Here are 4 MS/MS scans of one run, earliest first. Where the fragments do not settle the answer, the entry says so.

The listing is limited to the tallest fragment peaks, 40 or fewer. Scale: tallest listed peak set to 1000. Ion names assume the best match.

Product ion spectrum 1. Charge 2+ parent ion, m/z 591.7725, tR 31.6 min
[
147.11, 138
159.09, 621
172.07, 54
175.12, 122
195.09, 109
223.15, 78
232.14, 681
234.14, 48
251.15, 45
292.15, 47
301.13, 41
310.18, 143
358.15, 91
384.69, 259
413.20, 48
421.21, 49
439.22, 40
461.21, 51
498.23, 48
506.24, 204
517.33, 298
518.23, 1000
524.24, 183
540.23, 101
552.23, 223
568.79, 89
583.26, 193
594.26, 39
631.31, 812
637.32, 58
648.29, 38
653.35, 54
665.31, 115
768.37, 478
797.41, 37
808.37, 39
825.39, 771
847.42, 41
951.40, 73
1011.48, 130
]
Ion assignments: 175.12: y(1) +R | 232.14: y(2) +G | 461.21: y(4) +NN[Deamidated] | 518.23: y(5) +G | 631.31: y(6) +I | 768.37: y(7) +H | 384.69: y(7)++ | 825.39: y(8) +G | 413.20: y(8)++ | 1011.48: y(9) +W | 506.24: y(9)++ | 172.07: b(2) +GN | 358.15: b(3) +W | 552.23: b(5) +GH | 665.31: b(6) +I | 951.40: b(9) +GNN[Deamidated] | 808.37: y(8)-NH3 | 648.29: b(6)-NH3 | 524.24: a(5) | 637.32: a(6) | 583.26: prec-NH3++ | 195.09: internal-GH | 223.15: internal-HI-CO | 251.15: internal-HI | 301.13: internal-NW | 159.09: Imm-W
Match: GNWGHIGNN[Deamidated]GR
Match confidence: 99%
Mass error: -1.8 ppm
Precursor neutral mass: 1181.530 Da
Order taken from the database: G1-N2, N8-N9

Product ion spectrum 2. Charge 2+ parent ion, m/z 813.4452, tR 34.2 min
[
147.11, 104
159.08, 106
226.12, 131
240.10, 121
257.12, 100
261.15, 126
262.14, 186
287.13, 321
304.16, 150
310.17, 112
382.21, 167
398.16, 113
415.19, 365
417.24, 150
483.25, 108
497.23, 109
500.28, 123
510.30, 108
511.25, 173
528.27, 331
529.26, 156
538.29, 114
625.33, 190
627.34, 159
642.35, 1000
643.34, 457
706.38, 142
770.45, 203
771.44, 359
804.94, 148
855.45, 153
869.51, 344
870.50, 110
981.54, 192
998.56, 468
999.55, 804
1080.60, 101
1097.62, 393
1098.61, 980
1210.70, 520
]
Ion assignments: 147.11: y(1) +K | 261.15: y(2) +N | 417.24: y(4) +GV | 643.34: y(6) +PQ[Deamidated] | 771.44: y(7) +K | 870.50: y(8) +V | 999.55: y(9) +E | 500.28: y(9)++ | 1098.61: y(10) +V | 159.08: b(2) +TG | 287.13: b(3) +Q | 415.19: b(4) +Q | 528.27: b(5) +L | 627.34: b(6) +V | 855.45: b(8) +EV | 1080.60: b(10) +KP | 529.26: y(5)-NH3 | 981.54: y(9)-H2O | 398.16: b(4)-NH3 | 511.25: b(5)-NH3 | 625.33: b(12)-NH3++ | 804.94: prec-NH3++ | 257.12: internal-QQ | 497.23: internal-PQ[Deamidated]GVN
Match: TGQQLVEVKPQ[Deamidated]GVNK
Match confidence: 45%
Other possibilities: TGQQLVEVKPQGVNK at M+1, 35%; TGQQLVEVKPQGVN[Deamidated]K, 10%
Precursor neutral mass: 1624.876 Da

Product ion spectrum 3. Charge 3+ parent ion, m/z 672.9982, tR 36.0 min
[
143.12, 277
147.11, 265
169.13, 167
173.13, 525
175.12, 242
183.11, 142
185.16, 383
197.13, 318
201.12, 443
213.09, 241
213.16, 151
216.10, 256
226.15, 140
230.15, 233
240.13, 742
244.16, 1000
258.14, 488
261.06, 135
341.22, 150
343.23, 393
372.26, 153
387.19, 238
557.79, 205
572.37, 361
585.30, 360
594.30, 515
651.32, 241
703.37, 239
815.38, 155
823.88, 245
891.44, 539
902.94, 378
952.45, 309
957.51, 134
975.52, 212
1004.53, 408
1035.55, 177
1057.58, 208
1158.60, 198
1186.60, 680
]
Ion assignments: 147.11: y(1) +K | 244.16: y(2) +P | 372.26: y(3) +K | 572.37: y(5) +VT | 975.52: y(9) | 1186.60: y(11) +PN | 651.32: y(12)++ +D | 823.88: y(15)++ +ETD | 952.45: y(18)++ +SGL | 201.12: b(2) +LS | 258.14: b(3) +G | 226.15: y(2)-H2O | 957.51: y(9)-H2O | 585.30: y(11)-NH3++ | 815.38: y(15)-NH3++ | 183.11: b(2)-H2O | 240.13: b(3)-H2O | 173.13: a(2) | 230.15: a(3) | 213.09: internal-DP | 387.19: internal-SGLE
Match: LSGLETDDPNGGAW[Dioxidation]VTKPK
Match confidence: 85%
Mass error: -3.6 ppm
Precursor neutral mass: 2015.973 Da
Order taken from the database: E5-D7, P9-N10, G11-W14, V15-T16

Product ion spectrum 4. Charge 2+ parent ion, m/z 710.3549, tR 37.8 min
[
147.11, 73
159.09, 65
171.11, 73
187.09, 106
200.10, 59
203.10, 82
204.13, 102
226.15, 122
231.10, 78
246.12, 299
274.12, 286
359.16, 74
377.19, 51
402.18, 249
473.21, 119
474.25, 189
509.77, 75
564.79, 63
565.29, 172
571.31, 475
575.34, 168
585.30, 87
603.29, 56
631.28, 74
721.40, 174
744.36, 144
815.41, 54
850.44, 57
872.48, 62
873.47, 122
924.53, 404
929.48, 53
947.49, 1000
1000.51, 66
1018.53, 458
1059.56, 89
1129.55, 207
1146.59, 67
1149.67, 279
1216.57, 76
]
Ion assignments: 147.11: y(1) +K | 204.13: y(2) +G | 721.40: y(7) | 850.44: y(8) +E | 947.49: y(9) +P | 474.25: y(9)++ | 1018.53: y(10) +A | 509.77: y(10)++ | 1146.59: y(11) +Q | 274.12: b(2) +SW | 402.18: b(3) +Q | 473.21: b(4) +A | 1216.57: b(11) | 929.48: y(9)-H2O | 1129.55: y(11)-NH3 | 564.79: y(11)-H2O++ | 565.29: y(11)-NH3++ | 246.12: a(2) | 171.11: internal-GL | 200.10: internal-QA | 631.28: internal-PEHD[Dehydrated]GL | 159.09: Imm-W
Match: SWQAPEHD[Dehydrated]GLLGK
Match confidence: 80%
Precursor neutral mass: 1418.695 Da

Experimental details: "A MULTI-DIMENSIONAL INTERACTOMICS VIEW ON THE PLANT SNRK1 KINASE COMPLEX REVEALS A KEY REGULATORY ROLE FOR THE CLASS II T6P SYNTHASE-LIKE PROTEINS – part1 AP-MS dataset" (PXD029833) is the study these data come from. The sample was prepared from Arabidopsis thaliana. The study maps the protein interaction landscape of the plant SnRK1 kinase complex in Arabidopsis. This part holds affinity purification–mass spectrometry runs of GSrhino-tagged SnRK1 subunits and interactors, expressed in cell cultures or seedlings, with some experiments using DSP cross-linking or digitonin. Enzyme used for proteolysis: trypsin.